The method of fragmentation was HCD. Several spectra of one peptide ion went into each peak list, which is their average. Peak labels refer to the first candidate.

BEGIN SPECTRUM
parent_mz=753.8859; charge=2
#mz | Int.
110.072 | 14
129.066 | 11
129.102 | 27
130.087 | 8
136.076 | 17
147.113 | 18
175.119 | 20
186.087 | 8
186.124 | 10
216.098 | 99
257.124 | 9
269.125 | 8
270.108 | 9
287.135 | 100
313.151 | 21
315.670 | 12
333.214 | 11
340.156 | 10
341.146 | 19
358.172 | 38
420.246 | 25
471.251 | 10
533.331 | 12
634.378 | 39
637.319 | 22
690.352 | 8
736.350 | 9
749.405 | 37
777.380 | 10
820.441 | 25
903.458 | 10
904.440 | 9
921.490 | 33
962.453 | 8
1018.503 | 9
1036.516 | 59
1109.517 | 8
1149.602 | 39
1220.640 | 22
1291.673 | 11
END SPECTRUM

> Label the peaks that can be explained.
147.113: y1
333.214: y3
420.246: y4
533.331: y5
634.378: y6
749.405: y7
820.441: y8
921.490: y9
1036.516: y10
1149.602: y11
1220.640: y12
1291.673: y13
216.098: b2
287.135: b3
358.172: b4
471.251: b5
129.102: y1-H2O
130.087: y1-NH3
1018.503: y10-H2O
269.125: b3-H2O
270.108: b3-NH3
341.146: b4-NH3
186.087: internal NA
257.124: internal NAA

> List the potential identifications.
TNAALDTAN[Deamidated]TISSVK [near certain, 99%]

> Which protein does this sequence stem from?
Chaperone protein HscA (hscA, P0A6Z1), residues 72 to 86.